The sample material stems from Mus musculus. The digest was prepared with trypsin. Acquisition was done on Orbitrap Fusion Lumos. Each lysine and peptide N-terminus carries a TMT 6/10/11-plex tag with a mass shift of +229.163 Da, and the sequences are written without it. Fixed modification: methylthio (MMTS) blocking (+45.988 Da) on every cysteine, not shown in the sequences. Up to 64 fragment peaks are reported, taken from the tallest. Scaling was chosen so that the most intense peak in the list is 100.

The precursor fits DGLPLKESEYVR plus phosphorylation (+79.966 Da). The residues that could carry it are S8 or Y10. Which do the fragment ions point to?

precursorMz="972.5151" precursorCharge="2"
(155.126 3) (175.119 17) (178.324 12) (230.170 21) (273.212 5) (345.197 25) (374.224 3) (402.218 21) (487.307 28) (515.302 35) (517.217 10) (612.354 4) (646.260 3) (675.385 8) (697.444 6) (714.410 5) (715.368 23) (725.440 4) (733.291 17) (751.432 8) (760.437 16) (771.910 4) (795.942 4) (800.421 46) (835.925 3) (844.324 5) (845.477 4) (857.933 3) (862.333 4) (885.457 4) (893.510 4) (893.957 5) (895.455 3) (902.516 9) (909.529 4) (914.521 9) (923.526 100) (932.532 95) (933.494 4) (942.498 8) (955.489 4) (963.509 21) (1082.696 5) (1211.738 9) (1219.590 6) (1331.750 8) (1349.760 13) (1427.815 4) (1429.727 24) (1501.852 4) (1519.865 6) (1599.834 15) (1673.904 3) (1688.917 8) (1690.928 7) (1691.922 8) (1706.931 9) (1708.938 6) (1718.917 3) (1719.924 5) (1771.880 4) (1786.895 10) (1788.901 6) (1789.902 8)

A fit to y3+ at 517.217, b9++ at 714.410 and b9+ at 1427.815 is obtained with Y10 and not with S8. Modification site Y10, peptide DGLPLKESEY[Phospho]VR.

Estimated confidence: confident, 99%
Fragment matches:
175.119	y1+
517.217	y3+
646.260	y4+
733.291	y5+
862.333	y6+
1219.590	y7+
1429.727	y9+
715.368	y9++
771.910	y10++
1599.834	y11+
800.421	y11++
345.197	b1+
402.218	b2+
515.302	b3+
612.354	b4+
725.440	b5+
1082.696	b6+
1211.738	b7+
1427.815	b9+
714.410	b9++
835.925	b10++
885.457	b11++
844.324	y6-H2O+
374.224	a2+
487.307	a3+
697.444	a5+
923.526	prec-H3PO4++
963.509	prec-H2O++
230.170	cleaved tag